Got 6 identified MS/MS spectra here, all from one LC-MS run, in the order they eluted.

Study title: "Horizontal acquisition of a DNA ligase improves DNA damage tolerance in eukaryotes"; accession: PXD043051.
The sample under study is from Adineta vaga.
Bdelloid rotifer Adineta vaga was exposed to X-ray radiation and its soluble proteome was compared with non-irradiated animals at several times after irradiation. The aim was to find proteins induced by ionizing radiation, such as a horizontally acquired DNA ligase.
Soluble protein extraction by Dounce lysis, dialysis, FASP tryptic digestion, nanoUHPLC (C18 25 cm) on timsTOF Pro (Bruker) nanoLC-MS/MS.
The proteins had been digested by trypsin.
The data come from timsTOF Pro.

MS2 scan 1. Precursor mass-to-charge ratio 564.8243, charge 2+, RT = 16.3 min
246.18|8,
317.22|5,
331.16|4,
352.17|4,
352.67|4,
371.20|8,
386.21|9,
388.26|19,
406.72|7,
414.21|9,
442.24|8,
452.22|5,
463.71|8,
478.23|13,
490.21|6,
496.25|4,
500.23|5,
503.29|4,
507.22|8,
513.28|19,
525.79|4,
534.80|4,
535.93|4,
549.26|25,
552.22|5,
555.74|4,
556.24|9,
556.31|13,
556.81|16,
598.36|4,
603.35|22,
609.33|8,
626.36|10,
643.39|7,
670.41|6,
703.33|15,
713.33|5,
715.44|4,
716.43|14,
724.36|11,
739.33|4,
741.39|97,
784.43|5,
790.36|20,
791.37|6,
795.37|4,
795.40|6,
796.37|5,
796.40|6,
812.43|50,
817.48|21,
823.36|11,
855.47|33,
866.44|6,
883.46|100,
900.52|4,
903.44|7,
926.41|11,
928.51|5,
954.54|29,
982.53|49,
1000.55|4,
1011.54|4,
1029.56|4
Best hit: RQEVLDAAVK [confident, 99%]
Peak assignments: [(246.18, "y2"), (317.22, "y3"), (388.26, "y4"), (503.29, "y5"), (715.44, "y7"), (414.21, "b3"), (513.28, "b4"), (626.36, "b5"), (741.39, "b6"), (371.20, "b6++"), (812.43, "b7"), (406.72, "b7++"), (883.46, "b8"), (442.24, "b8++"), (982.53, "b9"), (598.36, "y6-H2O"), (954.54, "y9-H2O"), (496.25, "b4-NH3"), (609.33, "b5-NH3"), (724.36, "b6-NH3"), (795.40, "b7-NH3"), (866.44, "b8-NH3"), (386.21, "a3"), (784.43, "a7"), (855.47, "a8"), (556.31, "precursor-NH3++"), (556.81, "precursor-NH3++ M+1"), (796.40, "b7-NH3 M+1")]

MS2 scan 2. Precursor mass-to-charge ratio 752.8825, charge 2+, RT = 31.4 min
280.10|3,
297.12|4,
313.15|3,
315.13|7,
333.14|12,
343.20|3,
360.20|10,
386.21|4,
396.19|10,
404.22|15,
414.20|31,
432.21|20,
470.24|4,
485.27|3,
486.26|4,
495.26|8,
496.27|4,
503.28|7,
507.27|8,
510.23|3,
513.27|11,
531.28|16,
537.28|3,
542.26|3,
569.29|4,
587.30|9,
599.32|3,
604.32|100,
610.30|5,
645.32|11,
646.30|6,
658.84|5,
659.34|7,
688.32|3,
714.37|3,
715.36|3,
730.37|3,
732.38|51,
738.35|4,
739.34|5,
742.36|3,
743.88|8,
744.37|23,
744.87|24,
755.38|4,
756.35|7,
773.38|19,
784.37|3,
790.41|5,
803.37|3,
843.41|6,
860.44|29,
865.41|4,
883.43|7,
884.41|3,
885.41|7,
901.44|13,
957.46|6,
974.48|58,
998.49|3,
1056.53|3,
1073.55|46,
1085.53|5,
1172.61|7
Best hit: STGSVVNQQPFGGAR [confident, 99%]
Peak assignments: [(360.20, "y4"), (507.27, "y5"), (604.32, "y6"), (732.38, "y7"), (860.44, "y8"), (974.48, "y9"), (1073.55, "y10"), (537.28, "y10++"), (1172.61, "y11"), (658.84, "y13++"), (333.14, "b4"), (432.21, "b5"), (531.28, "b6"), (645.32, "b7"), (773.38, "b8"), (901.44, "b9"), (998.49, "b10"), (587.30, "y6-NH3"), (715.36, "y7-NH3"), (843.41, "y8-NH3"), (957.46, "y9-NH3"), (1056.53, "y10-NH3"), (315.13, "b4-H2O"), (414.20, "b5-H2O"), (513.27, "b6-H2O"), (755.38, "b8-H2O"), (756.35, "b8-NH3"), (883.43, "b9-H2O"), (884.41, "b9-NH3"), (404.22, "a5"), (503.28, "a6"), (743.88, "precursor-H2O++"), (744.37, "precursor-NH3++"), (343.20, "int GSVV"), (659.34, "y13++ M+1"), (744.87, "precursor-NH3++ M+1")]

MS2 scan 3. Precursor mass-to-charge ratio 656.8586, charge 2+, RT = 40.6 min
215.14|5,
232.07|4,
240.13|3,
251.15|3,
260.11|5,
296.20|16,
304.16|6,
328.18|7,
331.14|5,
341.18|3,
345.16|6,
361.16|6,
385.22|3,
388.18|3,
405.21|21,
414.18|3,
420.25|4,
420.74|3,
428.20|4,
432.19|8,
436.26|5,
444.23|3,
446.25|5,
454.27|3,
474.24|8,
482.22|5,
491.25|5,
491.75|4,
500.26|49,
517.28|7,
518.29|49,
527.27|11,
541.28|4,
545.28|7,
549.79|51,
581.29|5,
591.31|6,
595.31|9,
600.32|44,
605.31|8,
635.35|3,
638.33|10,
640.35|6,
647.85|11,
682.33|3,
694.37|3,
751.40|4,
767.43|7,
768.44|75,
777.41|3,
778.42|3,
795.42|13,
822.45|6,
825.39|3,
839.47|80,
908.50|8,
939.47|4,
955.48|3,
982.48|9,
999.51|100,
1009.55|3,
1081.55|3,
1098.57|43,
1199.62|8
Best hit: LTVC(cam)ALHLTER [confident, 99%]
Peak assignments: [(304.16, "y2"), (405.21, "y3"), (518.29, "y4"), (328.18, "y5++"), (768.44, "y6"), (839.47, "y7"), (420.25, "y7++"), (999.51, "y8"), (500.26, "y8++"), (1098.57, "y9"), (549.79, "y9++"), (1199.62, "y10"), (600.32, "y10++"), (215.14, "b2"), (474.24, "b4"), (545.28, "b5"), (795.42, "b7"), (908.50, "b8"), (1009.55, "b9"), (388.18, "y3-NH3"), (638.33, "y5-NH3"), (822.45, "y7-NH3"), (982.48, "y8-NH3"), (491.25, "y8-H2O++"), (491.75, "y8-NH3++"), (1081.55, "y9-NH3"), (591.31, "y10-H2O++"), (296.20, "b3-H2O"), (527.27, "b5-H2O"), (640.35, "b6-H2O"), (777.41, "b7-H2O"), (446.25, "a4"), (517.28, "a5"), (767.43, "a7"), (647.85, "precursor-H2O++"), (232.07, "int C(cam)A"), (251.15, "int LH"), (260.11, "int VC(cam)"), (331.14, "int VC(cam)A"), (345.16, "int C(cam)AL"), (361.16, "int TVC(cam)"), (432.19, "int TVC(cam)A"), (444.23, "int VC(cam)AL"), (482.22, "int C(cam)ALH")]

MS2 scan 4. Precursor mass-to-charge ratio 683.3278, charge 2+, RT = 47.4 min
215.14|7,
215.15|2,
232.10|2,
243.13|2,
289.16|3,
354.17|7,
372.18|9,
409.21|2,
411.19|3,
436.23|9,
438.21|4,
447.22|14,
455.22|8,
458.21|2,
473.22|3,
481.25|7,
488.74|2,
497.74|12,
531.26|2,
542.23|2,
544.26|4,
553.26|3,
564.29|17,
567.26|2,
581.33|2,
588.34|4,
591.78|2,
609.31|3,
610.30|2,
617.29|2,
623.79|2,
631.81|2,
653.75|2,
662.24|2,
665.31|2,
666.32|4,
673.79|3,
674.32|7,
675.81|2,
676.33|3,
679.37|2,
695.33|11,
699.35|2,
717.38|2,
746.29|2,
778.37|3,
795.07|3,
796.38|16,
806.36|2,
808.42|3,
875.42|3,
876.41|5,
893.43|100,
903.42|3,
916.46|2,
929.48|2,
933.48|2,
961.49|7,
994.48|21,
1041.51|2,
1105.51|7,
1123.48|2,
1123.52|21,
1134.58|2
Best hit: EIETPTMQFGGR [confident, 99%]
Peak assignments: [(289.16, "y3"), (436.23, "y4"), (564.29, "y5"), (695.33, "y6"), (796.38, "y7"), (893.43, "y8"), (447.22, "y8++"), (994.48, "y9"), (497.74, "y9++"), (1123.52, "y10"), (243.13, "b2"), (372.18, "b3"), (473.22, "b4"), (778.37, "y7-H2O"), (875.42, "y8-H2O"), (876.41, "y8-NH3"), (438.21, "y8-H2O++"), (488.74, "y9-H2O++"), (1105.51, "y10-H2O"), (553.26, "y10-H2O++"), (354.17, "b3-H2O"), (455.22, "b4-H2O"), (215.14, "a2"), (674.32, "precursor-H2O++"), (458.21, "int PTMQ")]

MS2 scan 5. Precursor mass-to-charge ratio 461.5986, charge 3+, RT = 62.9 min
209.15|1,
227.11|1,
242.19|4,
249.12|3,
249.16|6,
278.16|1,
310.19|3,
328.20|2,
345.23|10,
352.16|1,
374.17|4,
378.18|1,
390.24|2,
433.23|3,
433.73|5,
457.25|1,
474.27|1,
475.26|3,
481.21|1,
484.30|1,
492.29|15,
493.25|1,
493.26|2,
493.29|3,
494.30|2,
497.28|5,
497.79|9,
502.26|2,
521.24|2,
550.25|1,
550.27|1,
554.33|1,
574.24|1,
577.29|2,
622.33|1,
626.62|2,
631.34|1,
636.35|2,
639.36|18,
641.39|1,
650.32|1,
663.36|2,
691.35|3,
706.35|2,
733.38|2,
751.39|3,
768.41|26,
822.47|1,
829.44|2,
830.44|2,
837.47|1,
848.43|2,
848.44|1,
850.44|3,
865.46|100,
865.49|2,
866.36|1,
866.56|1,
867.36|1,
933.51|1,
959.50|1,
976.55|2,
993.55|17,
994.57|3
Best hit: IYIKPEFFGIR [confident, 99%]
Peak assignments: [(345.23, "y3"), (492.29, "y4"), (639.36, "y5"), (768.41, "y6"), (865.46, "y7"), (433.23, "y7++"), (993.55, "y8"), (497.28, "y8++"), (390.24, "b3"), (328.20, "y3-NH3"), (475.26, "y4-NH3"), (848.43, "y7-NH3"), (249.16, "a2"), (227.11, "int PE"), (242.19, "int IK"), (374.17, "int PEF"), (481.21, "int EFFG"), (521.24, "int PEFF"), (691.35, "int PEFFGI")]

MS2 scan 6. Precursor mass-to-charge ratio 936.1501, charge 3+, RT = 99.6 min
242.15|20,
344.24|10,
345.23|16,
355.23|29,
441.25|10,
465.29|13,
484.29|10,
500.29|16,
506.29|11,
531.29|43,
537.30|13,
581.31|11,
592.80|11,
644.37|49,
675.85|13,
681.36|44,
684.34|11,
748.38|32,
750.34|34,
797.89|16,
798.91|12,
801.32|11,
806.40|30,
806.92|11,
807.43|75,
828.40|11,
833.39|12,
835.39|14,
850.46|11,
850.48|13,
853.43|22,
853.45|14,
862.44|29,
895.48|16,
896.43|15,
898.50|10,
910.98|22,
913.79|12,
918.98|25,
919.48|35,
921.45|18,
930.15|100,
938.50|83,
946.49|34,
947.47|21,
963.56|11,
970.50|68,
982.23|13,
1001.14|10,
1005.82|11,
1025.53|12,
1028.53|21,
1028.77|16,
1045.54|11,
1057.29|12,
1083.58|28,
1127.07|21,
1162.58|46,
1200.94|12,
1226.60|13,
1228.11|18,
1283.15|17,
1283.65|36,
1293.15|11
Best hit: QLLQAYAEEHAIQDLLYYLADGLR [confident, 99%]
Peak assignments: [(345.23, "y3"), (531.29, "y5"), (644.37, "y6"), (807.43, "y7"), (970.50, "y8"), (1083.58, "y9"), (1045.54, "y18++"), (1127.07, "y19++"), (1162.58, "y20++"), (1226.60, "y21++"), (1283.15, "y22++"), (242.15, "b2"), (355.23, "b3"), (684.34, "b12++"), (748.38, "b13++"), (862.44, "b15++"), (918.98, "b16++"), (465.29, "b4-H2O"), (537.30, "b5-NH3"), (675.85, "b12-NH3++"), (853.43, "b15-H2O++"), (930.15, "precursor-H2O+++"), (919.48, "b16++ M+1"), (1283.65, "y22++ M+1")]